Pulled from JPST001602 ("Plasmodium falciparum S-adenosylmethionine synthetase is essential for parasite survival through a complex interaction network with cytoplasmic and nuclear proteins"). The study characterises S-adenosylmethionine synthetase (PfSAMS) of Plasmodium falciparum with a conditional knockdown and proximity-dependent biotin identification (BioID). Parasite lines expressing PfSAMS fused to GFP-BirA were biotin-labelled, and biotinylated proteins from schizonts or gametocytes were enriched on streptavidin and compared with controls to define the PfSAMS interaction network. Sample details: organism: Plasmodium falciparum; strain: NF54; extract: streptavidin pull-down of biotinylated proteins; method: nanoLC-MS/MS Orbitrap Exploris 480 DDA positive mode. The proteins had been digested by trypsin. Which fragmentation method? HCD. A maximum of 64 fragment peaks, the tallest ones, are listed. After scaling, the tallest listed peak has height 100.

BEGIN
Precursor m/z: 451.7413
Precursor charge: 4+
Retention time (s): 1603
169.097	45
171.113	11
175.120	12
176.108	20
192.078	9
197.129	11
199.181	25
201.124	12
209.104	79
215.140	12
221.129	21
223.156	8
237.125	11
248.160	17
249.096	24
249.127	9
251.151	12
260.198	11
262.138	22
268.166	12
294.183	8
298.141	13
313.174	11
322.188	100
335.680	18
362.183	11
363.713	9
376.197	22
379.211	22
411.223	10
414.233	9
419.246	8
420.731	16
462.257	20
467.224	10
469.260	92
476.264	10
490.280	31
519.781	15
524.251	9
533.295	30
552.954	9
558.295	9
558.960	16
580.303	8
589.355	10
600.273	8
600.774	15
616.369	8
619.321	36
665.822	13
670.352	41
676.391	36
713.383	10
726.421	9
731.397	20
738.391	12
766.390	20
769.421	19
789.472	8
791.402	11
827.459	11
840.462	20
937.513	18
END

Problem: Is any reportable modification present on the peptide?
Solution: No modification to report.

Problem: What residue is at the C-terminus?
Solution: It is lysine (K).

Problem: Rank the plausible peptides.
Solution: AHLPAEFTPAVHASLDK (prob. 99%)

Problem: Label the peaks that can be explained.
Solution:
ion	m/z
internal-PA	169.097
internal-AV	171.113
internal-SL	201.124
b2	209.104
internal-HL-CO	223.156
internal-HL	251.151
y2	262.138
internal-PAV	268.166
internal-PAE	298.141
y9^3+	313.174
b3	322.188
y6^2+	335.680
internal-AVHA	379.211
internal-LPAE	411.223
b4	419.246
y8^2+	420.731
y4	462.257
y9^2+	469.260
internal-PAVHA	476.264
b5	490.280
y10^2+	519.781
y5	533.295
b6	619.321
y6	670.352
a7	738.391
b7	766.390
y7	769.421
y8	840.462
y9	937.513

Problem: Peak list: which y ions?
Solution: y2, y4, y5, y6, y7, y8, y9 and y10.

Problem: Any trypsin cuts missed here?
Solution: Missed sites: 0.